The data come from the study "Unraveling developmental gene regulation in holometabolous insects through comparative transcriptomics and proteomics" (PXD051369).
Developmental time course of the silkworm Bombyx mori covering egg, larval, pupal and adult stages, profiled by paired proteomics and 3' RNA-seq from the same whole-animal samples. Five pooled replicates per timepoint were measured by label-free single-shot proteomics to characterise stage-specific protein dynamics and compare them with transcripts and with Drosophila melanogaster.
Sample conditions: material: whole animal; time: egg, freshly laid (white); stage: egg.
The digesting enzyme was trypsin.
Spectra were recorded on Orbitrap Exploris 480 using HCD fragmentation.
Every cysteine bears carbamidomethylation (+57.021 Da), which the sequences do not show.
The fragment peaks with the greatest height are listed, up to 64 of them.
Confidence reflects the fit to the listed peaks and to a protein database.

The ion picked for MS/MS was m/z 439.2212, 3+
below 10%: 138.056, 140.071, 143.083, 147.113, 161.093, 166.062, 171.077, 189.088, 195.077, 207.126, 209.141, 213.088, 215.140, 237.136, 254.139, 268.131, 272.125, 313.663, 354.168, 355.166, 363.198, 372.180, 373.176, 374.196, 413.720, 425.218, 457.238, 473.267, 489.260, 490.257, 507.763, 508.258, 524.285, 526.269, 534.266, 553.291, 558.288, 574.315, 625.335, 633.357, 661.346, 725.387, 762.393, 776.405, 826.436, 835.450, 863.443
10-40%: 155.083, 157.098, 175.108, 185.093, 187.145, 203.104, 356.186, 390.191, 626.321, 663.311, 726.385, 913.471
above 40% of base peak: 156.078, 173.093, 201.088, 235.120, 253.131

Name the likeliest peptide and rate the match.
AETTSTVHVHPH, firm

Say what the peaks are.
156.078 → y_1
253.131 → y_2
390.191 → y_3
489.260 → y_4
626.321 → y_5
313.663 → y_5^2
725.387 → y_6
363.198 → y_6^2
826.436 → y_7
413.720 → y_7^2
913.471 → y_8
457.238 → y_8^2
507.763 → y_9^2
558.288 → y_10^2
201.088 → b_2
235.120 → y_2-H2O
372.180 → y_3-H2O
173.093 → a_2
161.093 → int. TS-CO
171.077 → int. TS-H2O
175.108 → int. TT-CO
185.093 → int. TT-H2O
189.088 → int. TS
203.104 → int. TT
209.141 → int. VH-CO
237.136 → int. VH
374.196 → int. HVH
425.218 → int. STVH
473.267 → int. VHVH

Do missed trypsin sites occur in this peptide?
Zero missed sites.

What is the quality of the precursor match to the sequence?
m/z (calc) = 439.2178; error = +7.7 ppm.

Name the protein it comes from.
Vitellogenin (VG, Q27309), residues 270 to 281 (not unique: other genes encoding it, 1).

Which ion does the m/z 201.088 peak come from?
The annotation at m/z 201.088 is b_2, which stands for the first 2 residues (AE), charge 1+.